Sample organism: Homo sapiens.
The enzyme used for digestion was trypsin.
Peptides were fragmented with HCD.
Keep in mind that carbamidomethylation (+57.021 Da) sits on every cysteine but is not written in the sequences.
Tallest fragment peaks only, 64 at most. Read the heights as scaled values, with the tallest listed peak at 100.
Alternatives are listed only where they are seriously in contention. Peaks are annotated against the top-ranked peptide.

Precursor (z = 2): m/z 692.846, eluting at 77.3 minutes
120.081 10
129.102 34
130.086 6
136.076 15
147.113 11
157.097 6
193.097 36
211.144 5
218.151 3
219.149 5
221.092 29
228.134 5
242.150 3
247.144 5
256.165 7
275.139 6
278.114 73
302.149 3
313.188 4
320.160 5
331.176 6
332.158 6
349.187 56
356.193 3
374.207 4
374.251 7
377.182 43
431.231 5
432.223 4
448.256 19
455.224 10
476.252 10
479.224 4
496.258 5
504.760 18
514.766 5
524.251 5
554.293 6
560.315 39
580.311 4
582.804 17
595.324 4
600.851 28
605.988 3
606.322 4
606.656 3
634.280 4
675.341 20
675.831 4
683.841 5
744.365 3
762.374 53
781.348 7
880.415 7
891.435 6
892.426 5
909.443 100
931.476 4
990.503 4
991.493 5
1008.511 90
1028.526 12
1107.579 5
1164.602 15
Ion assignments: 147.113 = y1 +K; 218.151 = y2 +A; 374.251 = y3 +R; 560.315 = y5 +GE; 675.341 = y6 +N(+0.98); 762.374 = y7 +S; 909.443 = y8 +F; 455.224 = y8²⁺; 1008.511 = y9 +V; 504.760 = y9²⁺; 1107.579 = y10 +V; 554.293 = y10²⁺; 1164.602 = y11 +G; 582.804 = y11²⁺; 221.092 = b2 +GY; 278.114 = b3 +G; 377.182 = b4 +V; 476.252 = b5 +V; 129.102 = y1-H2O; 130.086 = y1-NH3; 744.365 = y7-H2O; 891.435 = y8-H2O; 990.503 = y9-H2O; 991.493 = y9-NH3; 193.097 = a2; 349.187 = a4; 448.256 = a5; 683.841 = prec-H2O²⁺; 157.097 = int GV; 219.149 = int VF-CO; 247.144 = int VF; 256.165 = int GVV; 320.160 = int YGV; 120.081 = imm. F; 136.076 = imm. Y
Sequence: GYGVVFSN(+0.98)GERAK, probability 0.99
Mods: deamidation on N8 | Elemental formula: C61H93N17O20 | Monoisotopic mass: 1383.6783 Da | Bonds covered: 10 of 12 | Protein: Cytochrome P450 2A6 (CYP2A6, P11509) | Position in protein: 113-125 | Organism: Homo sapiens | Observed mass: 1383.677 Da | Order taken from the database: G1-Y2, G9-E10